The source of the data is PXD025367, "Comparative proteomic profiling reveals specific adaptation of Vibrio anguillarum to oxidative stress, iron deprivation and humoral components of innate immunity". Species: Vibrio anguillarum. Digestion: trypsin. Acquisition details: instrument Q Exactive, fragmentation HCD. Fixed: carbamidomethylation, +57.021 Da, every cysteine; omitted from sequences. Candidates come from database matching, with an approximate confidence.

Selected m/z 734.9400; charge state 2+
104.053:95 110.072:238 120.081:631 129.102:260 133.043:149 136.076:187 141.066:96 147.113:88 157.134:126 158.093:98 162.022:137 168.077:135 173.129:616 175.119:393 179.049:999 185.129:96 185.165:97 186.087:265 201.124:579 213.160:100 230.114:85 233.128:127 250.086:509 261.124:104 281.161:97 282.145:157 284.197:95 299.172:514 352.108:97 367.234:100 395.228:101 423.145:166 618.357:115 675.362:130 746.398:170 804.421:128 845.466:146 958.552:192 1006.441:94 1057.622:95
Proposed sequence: QGLLVLVAGMNVVR, probability 0.99
Share of listed intensity explained: 31%
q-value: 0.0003
Protein match: Acetylornithine aminotransferase (argD, A0A289GDW2)
Organism: Vibrio anguillarum
Precursor neutral mass: 1467.865 Da
Order taken from the database: Q1-G2, G9-V13
What each peak is:
104.053 95 immonium M
110.072 238 unknown
120.081 631 unknown
129.102 260 unknown
133.043 149 unknown
136.076 187 unknown
141.066 96 unknown
147.113 88 unknown
157.134 126 unknown
158.093 98 a2
162.022 137 unknown
168.077 135 b2-H2O
173.129 616 unknown
175.119 393 y1
179.049 999 unknown
185.129 96 unknown
185.165 97 unknown
186.087 265 b2
201.124 579 unknown
213.160 100 unknown
230.114 85 unknown
233.128 127 unknown
250.086 509 unknown
261.124 104 unknown
281.161 97 b3-H2O
282.145 157 b3-NH3
284.197 95 internal-GLL
299.172 514 b3
352.108 97 unknown
367.234 100 unknown
395.228 101 b4-NH3
423.145 166 unknown
618.357 115 unknown
675.362 130 y6
746.398 170 y7
804.421 128 unknown
845.466 146 y8
958.552 192 y9
1006.441 94 unknown
1057.622 95 y10